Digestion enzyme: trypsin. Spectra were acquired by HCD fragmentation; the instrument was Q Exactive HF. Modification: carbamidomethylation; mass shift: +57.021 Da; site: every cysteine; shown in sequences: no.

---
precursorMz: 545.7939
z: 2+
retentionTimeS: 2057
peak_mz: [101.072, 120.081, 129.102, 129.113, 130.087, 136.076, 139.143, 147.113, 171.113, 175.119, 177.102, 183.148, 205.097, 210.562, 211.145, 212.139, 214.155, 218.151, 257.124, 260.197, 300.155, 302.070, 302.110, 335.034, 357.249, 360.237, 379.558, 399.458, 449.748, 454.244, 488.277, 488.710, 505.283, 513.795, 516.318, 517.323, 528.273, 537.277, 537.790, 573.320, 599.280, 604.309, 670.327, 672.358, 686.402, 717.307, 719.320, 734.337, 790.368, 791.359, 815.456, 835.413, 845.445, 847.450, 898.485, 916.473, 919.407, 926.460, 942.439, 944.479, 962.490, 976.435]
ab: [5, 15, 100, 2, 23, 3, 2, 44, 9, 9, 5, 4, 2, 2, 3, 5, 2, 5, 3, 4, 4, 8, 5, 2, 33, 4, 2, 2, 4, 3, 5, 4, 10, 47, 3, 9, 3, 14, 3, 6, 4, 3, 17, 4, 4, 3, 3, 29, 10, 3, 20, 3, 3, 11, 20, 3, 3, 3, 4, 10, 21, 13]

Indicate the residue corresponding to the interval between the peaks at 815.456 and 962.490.
A difference of 147.034 is observed; it matches methionine (M) with oxidation, residue mass 147.035.

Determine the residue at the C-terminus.
Residue: lysine (K).

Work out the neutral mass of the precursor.
From (m/z − 1.00728) × 2 we get 1089.573 Da.

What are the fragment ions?
147.113 is y(1), 260.197 is y(2), 357.249 is y(3), 573.320 is y(5), 686.402 is y(6), 815.456 is y(7), 962.490 is y(8), 734.337 is b(6), 944.479 is b(8), 129.102 is y(1)-H2O, 130.087 is y(1)-NH3, 898.485 is y(8)-CH4SO, 212.139 is b(2)-CH4SO, 717.307 is b(6)-NH3, 926.460 is b(8)-H2O, 513.795 is parent-CH4SO^2+, 537.277 is parent-NH3^2+

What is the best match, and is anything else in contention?
* KM(ox)ELSEPIK, 99%

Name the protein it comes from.
Large ribosomal subunit protein bL9 (rplI, A0A3Q8C879, Liquorilactobacillus hordei), residues 115 to 123.

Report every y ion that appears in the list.
y1, y2, y3, y5, y6, y7 and y8.

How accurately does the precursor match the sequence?
The theoretical value, m/z 545.7943, yields a relative error of -0.7 ppm.